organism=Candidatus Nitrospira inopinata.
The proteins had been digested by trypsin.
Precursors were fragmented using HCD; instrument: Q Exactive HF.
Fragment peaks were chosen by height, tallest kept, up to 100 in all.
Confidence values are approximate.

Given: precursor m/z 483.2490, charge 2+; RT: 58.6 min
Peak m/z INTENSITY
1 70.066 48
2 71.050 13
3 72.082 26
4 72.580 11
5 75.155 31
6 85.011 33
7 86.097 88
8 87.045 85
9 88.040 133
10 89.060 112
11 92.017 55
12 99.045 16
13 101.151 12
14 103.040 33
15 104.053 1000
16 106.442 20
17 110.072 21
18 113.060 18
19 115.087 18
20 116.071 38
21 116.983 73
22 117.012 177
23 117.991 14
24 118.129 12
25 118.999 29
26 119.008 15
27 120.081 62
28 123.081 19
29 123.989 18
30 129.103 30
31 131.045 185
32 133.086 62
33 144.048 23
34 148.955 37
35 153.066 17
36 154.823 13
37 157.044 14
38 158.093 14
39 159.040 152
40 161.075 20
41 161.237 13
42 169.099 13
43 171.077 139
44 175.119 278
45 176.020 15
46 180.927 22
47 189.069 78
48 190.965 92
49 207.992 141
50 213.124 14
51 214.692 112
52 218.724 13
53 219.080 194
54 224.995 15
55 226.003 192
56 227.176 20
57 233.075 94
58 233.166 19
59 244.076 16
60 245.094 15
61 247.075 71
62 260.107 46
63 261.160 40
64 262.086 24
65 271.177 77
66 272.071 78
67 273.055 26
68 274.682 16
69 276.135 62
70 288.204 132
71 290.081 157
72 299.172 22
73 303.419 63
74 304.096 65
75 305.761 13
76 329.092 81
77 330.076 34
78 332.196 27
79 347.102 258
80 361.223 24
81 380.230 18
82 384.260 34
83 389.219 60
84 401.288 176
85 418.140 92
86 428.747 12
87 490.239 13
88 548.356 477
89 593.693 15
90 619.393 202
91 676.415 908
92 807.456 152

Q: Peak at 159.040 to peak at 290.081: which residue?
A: Delta = 131.041; match: methionine (M) (residue mass 131.040).

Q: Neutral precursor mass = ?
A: 964.483 Da = 2 × (m/z − 1.00728).

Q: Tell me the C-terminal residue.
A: Arginine [R].

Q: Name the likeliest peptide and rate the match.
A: [Carbamyl]-DMGAFLIR
Match confidence: strong, 90%
Runners-up: -

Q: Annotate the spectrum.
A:
| m/z | ion |
|---|---|
| 86.097 | imm(L/I) |
| 88.040 | imm(D) |
| 104.053 | imm(M) |
| 120.081 | imm(F) |
| 131.045 | a1 |
| 158.093 | y1-NH3 |
| 159.040 | b1 |
| 161.075 | MG-CO internal |
| 175.119 | y1 |
| 189.069 | MG internal |
| 227.176 | LI internal |
| 233.166 | FL-CO internal |
| 260.107 | MGA internal |
| 261.160 | FL internal |
| 262.086 | a2 |
| 271.177 | y2-NH3 |
| 272.071 | b2-H2O |
| 274.682 | y4 2+ |
| 276.135 | GAF internal |
| 288.204 | y2 |
| 290.081 | b2 |
| 329.092 | b3-H2O |
| 332.196 | AFL internal |
| 347.102 | b3 |
| 384.260 | y3-NH3 |
| 389.219 | GAFL internal |
| 401.288 | y3 |
| 418.140 | b4 |
| 548.356 | y4 |
| 619.393 | y5 |
| 676.415 | y6 |
| 807.456 | y7 |

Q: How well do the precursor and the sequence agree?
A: We calculate m/z 483.2473, so the error is +3.5 ppm.

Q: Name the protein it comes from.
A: Putative Pyruvate dehydrogenase E1 component, subunit alpha (NITINOP_0949, A0A0S4KU64), residues 74 to 81.

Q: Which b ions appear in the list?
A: b1, b2, b3 and b4.

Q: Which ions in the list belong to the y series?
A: y1, y2, y3, y4, y5, y6 and y7.